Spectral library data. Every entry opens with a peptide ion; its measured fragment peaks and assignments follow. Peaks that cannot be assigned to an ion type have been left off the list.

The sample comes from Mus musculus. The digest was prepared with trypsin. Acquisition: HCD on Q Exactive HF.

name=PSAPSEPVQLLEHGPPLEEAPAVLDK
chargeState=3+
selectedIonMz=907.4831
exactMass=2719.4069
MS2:
110.072 <41> imm H
129.102 <42> y1-H2O
130.087 <27> y1-NH3
147.113 <62> y1
157.097 <18> a2
167.081 <74> b2-H2O
169.098 <22> internal AP
185.092 <62> b2
199.108 <18> internal EP-CO
227.103 <28> internal EP
238.119 <94> b3-H2O
256.129 <53> b3
262.141 <18> y2
296.126 <21> internal PSE-H2O
314.135 <23> internal PSE
375.224 <25> y3
569.260 <20> b6
639.852 <27> y12^2
642.382 <34> y6
713.418 <16> y7
822.436 <33> y23^3
875.465 <20> b17^2
1076.592 <58> y20^2
1077.096 <85> y20^2+i
1184.626 <18> y22^2
1233.152 <100> y23^2
1278.695 <27> y12
1312.177 <17> y25^2
1335.717 <32> y13
$$$$
Chance of being right: 0.90

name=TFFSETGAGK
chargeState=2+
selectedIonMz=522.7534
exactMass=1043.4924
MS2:
102.055 <6> imm E
120.081 <34> imm F
129.102 <26> y1-H2O
130.086 <17> y1-NH3
147.113 <31> y1
204.134 <9> y2
221.128 <100> a2
249.123 <24> b2
275.171 <9> y3
332.193 <10> y4
433.241 <15> y5
544.276 <4> y6-H2O
562.283 <7> y6
649.314 <26> y7
778.374 <4> y8-H2O
796.383 <46> y8
$$$$
Chance of being right: 0.99